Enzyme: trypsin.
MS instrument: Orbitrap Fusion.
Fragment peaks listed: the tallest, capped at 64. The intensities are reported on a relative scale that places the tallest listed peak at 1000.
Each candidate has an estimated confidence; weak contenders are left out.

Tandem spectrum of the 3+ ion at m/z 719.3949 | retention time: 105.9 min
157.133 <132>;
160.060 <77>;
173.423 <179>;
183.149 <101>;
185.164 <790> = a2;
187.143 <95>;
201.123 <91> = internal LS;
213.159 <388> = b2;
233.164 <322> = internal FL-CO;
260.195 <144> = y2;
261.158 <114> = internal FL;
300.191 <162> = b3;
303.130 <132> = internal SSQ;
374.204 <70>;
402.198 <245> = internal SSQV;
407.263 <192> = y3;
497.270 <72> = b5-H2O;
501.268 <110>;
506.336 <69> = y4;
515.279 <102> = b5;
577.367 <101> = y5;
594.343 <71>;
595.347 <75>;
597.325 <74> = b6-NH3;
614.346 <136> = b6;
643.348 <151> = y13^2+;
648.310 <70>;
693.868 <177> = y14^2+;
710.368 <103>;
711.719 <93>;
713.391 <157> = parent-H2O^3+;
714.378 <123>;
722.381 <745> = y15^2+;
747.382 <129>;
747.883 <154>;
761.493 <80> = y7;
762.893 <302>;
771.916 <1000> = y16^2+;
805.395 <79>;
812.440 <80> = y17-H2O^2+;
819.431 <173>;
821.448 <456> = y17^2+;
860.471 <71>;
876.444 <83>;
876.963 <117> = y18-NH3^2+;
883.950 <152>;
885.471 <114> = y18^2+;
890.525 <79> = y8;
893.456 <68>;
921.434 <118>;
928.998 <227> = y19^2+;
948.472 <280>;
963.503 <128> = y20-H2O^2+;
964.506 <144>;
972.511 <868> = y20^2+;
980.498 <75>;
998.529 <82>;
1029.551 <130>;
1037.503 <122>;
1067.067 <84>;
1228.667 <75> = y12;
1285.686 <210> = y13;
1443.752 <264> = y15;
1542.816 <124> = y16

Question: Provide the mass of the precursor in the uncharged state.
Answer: 2155.163 Da [(m/z − 1.00728) × 3].

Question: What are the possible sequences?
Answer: VLSSQVVGTGGSGHEALAVFLK - confident